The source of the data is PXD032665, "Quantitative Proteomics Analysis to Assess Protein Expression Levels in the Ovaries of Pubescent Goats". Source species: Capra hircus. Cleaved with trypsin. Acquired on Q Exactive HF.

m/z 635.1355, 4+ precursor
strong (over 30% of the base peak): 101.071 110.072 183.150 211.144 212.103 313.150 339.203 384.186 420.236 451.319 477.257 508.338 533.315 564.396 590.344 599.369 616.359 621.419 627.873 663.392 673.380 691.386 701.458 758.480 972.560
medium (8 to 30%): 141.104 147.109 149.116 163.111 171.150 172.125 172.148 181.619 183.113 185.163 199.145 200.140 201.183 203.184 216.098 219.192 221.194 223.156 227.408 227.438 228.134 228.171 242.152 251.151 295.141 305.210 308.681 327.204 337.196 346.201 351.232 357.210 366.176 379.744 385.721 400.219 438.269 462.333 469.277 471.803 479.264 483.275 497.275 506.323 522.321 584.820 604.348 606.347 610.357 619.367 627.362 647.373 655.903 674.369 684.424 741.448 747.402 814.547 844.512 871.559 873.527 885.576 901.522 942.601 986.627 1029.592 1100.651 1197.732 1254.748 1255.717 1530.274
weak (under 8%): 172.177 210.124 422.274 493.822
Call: [+304.2054]-D[+57.0215]ITPLQVVLPNTALHLK[+304.2054]
Confidence in the match: 0.75
Alternative assignments: something unlisted, 0.25
Precursor neutral mass: 2536.513 Da
Matched peaks:
451.319,y(1)
564.396,y(2)
701.458,y(3)
351.232,y(3)++
814.547,y(4)
885.576,y(5)
986.627,y(6)
493.822,y(6)++
1197.732,y(8)
599.369,y(8)++
655.903,y(9)++
477.257,b(1)
590.344,b(2)
691.386,b(3)
901.522,b(5)
1029.592,b(6)
684.424,y(3)-NH3
673.380,b(3)-H2O
663.392,a(3)
873.527,a(5)
295.141,int PNT-H2O
313.150,int PNT
327.204,int QVV
339.203,int PLQ
384.186,int PNTA
400.219,int NTAL
438.269,int PLQV
101.071,imm. Q
110.072,imm. H
305.210,cleaved tag